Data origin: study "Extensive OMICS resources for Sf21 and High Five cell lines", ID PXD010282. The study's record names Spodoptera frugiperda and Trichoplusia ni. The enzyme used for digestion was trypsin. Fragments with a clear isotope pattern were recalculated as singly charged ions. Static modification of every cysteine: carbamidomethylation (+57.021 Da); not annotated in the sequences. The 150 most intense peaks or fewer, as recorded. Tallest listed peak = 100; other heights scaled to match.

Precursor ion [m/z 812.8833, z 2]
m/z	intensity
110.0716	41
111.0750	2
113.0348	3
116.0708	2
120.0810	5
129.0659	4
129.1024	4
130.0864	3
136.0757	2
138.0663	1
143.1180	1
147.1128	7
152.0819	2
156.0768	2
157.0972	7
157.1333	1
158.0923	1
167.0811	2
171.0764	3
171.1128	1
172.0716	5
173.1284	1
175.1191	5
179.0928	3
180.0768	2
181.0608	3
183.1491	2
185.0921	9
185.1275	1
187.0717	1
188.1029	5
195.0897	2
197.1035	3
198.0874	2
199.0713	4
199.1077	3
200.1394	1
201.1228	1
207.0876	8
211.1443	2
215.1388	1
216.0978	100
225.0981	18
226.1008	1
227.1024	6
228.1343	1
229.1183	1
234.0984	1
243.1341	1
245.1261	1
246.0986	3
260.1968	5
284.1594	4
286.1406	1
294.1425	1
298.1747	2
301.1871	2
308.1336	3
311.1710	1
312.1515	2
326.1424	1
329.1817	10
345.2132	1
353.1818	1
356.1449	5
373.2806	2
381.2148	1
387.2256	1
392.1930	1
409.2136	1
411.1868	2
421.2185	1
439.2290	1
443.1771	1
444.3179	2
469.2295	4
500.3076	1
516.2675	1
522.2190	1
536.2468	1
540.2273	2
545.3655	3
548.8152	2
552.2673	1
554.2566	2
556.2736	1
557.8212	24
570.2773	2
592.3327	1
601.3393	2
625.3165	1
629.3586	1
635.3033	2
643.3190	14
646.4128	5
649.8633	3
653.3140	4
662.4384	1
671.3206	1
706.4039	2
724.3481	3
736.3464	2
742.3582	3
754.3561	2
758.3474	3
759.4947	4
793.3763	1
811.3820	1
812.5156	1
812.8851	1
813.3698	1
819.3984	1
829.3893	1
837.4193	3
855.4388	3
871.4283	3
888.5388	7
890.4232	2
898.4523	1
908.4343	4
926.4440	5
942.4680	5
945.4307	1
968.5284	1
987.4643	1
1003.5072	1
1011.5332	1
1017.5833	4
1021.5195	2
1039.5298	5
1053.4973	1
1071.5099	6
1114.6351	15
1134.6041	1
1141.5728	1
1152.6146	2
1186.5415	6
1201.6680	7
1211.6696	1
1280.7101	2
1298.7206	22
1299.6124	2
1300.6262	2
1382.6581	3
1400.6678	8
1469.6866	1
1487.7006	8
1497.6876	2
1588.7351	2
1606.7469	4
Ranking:
1. HSTLDEALDSFFSR: 0.99
Molecular formula: C71H105N19O25
Calculated monoisotopic mass: 1623.7529 Da
Matched intensity: 27%
Cleavages seen: 10 of 13
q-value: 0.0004
Measured neutral mass: 1623.752 Da
What each peak is: 175.1191 is y1 +R | 643.3190 is y5 | 758.3474 is y6 +D | 871.4283 is y7 +L | 942.4680 is y8 +A | 1071.5099 is y9 +E | 1186.5415 is y10 +D | 1299.6124 is y11 +L | 1400.6678 is y12 +T | 1487.7006 is y13 +S | 225.0981 is b2 +HS | 326.1424 is b3 +T | 439.2290 is b4 +L | 554.2566 is b5 +D | 158.0923 is y1-NH3 | 245.1261 is y2-NH3 | 392.1930 is y3-NH3 | 1053.4973 is y9-H2O | 1382.6581 is y12-H2O | 1469.6866 is y13-H2O | 207.0876 is b2-H2O | 308.1336 is b3-H2O | 421.2185 is b4-H2O | 536.2468 is b5-H2O | 197.1035 is a2 | 812.8851 is precursor++ | 110.0716 is H immonium | 120.0810 is F immonium | 111.0750 is H immonium isotope | 226.1008 is b2 isotope | 1300.6262 is y11 isotope